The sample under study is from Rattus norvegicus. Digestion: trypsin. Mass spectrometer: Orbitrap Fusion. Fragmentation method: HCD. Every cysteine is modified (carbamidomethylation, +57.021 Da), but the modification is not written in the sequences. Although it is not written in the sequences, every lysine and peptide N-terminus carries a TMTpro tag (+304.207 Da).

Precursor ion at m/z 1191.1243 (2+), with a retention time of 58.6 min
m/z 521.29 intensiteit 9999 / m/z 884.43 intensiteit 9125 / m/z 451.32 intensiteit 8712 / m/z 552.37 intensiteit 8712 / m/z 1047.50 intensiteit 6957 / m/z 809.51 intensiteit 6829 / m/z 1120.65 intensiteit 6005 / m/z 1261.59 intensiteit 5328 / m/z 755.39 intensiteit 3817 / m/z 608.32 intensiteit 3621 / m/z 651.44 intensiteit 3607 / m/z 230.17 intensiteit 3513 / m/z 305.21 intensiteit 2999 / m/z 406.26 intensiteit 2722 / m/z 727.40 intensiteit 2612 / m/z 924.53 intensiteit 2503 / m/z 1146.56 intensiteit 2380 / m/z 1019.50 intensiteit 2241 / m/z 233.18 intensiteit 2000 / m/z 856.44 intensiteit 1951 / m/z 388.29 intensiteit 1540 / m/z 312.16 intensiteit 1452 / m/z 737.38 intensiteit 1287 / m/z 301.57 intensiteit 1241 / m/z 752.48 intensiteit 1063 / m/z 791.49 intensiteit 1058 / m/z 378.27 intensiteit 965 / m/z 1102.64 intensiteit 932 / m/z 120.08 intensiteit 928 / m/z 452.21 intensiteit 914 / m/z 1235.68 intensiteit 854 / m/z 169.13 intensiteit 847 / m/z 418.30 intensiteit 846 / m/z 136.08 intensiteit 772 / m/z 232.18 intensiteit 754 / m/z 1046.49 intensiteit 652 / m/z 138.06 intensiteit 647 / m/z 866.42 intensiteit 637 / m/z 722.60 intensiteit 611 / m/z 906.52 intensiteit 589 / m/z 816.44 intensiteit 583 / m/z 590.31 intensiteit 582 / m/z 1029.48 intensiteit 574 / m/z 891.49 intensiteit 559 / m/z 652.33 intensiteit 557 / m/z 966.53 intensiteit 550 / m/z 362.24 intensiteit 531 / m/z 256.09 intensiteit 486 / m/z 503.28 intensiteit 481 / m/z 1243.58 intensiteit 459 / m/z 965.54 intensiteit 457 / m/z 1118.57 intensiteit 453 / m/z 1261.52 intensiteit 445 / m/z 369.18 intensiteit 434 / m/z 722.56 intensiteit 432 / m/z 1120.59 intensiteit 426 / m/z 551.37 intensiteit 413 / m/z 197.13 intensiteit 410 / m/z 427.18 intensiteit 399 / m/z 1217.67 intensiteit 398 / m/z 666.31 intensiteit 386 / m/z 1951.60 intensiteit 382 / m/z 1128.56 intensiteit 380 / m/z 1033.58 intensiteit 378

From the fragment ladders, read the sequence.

The precursor m/z of 1191.1243 at charge 2+ translates to a neutral mass of 2380.234 Da.

Starting from water plus a proton (19.018), the y series reads from the C-terminus:
y1 451.32: +432.30 = K(+304.21)
y2 552.37: +101.05 = T
y3 651.44: +99.07 = V
y4 752.48: +101.04 = T
y5 809.51: +57.03 = G
y6 924.53: +115.02 = D
y8 1120.65: +196.12 = a gap consistent with P + V
y9 1235.68: +115.03 = D
The gap from the last y ion to the whole peptide (MH+) is 1145.56, which corresponds to an unassigned stretch

The b ions, taken from the N-terminus, build up from a proton (1.007):
b1 406.26: +405.25 = T with the terminal +304.21
b2 521.29: +115.03 = D
b3 608.32: +87.03 = S
b4 755.39: +147.07 = F
b5 884.43: +129.04 = E
b6 1047.50: +163.07 = Y
b7 1146.56: +99.06 = V
b8 1261.59: +115.03 = D

So far the sequence reads TDSFEYVD[gap 196.12]DGTVTK, with masses in place of the unread parts.

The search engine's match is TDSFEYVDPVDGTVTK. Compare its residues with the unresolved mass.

PV weighs 196.121, for the gap of 196.12.
The peptide's calculated mass is 2380.230 Da.

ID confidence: 0.99
Fragment assignments:
| m/z | ion |
|---|---|
| 521.29 | b2 |
| 884.43 | b5 |
| 451.32 | y1 |
| 552.37 | y2 |
| 1047.50 | b6 |
| 809.51 | y5 |
| 1120.65 | y8 |
| 1261.59 | b8 |
| 755.39 | b4 |
| 608.32 | b3 |
| 651.44 | y3 |
| 305.21 | tag ion |
| 406.26 | b1 |
| 727.40 | a4 |
| 924.53 | y6 |
| 1146.56 | b7 |
| 1019.50 | a6 |
| 856.44 | a5 |
| 312.16 | internal VDP |
| 737.38 | b4-H2O |
| 752.48 | y4 |
| 791.49 | y5-H2O |
| 378.27 | a1 |
| 1102.64 | y8-H2O |
| 120.08 | Imm-F |
| 1235.68 | y9 |
| 169.13 | internal PV-CO |
| 136.08 | Imm-Y |
| 866.42 | b5-H2O |
| 906.52 | y6-H2O |
| 590.31 | b3-H2O |
| 1029.48 | b6-H2O |
| 503.28 | b2-H2O |
| 1243.58 | b8-H2O |
| 1118.57 | a7 |
| 369.18 | internal PVDG |
| 197.13 | internal PV |
| 427.18 | internal DPVD |
| 1217.67 | y9-H2O |
| 1128.56 | b7-H2O |